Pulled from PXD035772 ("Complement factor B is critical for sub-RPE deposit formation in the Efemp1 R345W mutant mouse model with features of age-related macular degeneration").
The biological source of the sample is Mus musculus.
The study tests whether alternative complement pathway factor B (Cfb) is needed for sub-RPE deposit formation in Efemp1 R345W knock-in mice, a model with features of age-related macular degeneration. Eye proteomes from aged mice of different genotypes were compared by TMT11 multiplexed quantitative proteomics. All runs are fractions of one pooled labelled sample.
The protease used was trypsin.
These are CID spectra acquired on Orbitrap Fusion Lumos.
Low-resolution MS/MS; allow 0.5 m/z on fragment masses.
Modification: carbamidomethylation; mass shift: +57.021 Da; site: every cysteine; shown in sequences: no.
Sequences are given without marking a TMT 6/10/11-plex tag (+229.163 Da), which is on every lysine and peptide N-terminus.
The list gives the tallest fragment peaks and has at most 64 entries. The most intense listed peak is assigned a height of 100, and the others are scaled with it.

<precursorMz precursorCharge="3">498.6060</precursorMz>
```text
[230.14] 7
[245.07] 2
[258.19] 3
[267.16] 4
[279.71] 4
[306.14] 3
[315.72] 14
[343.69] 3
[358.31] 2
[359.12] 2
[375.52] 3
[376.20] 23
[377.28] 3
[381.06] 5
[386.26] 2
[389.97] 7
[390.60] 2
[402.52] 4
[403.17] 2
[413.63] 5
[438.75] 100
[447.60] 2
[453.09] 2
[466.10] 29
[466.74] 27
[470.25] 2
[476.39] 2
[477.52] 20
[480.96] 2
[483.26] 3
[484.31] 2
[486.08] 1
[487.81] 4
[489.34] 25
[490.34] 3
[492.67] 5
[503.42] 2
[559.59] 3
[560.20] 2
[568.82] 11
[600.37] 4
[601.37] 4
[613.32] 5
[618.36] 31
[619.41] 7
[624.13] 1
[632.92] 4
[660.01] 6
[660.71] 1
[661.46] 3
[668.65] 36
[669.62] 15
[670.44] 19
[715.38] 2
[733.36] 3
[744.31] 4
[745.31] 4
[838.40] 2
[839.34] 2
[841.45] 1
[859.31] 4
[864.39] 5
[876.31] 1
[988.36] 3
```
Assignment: ERDMDELK (confidence 0.98)
Modified residues: only the fixed ones | Calculated monoisotopic mass: 1492.7961 Da | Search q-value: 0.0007 | From protein: Sodium/potassium-transporting ATPase subunit alpha-1 (Atp1a1, Q8VDN2) | Location: 29-36 | Protein's organism: Mus musculus | Order taken from the database: E1-D3
Interpreted peaks:
- 315.72: b3^2
- 376.20: y1
- 377.28: y1 iso1
- 438.75: b5^2
- 489.34: y2
- 600.37: y3-18
- 613.32: b3-17
- 618.36: y3
- 619.41: y3 iso1
- 733.36: y4
- 864.39: y5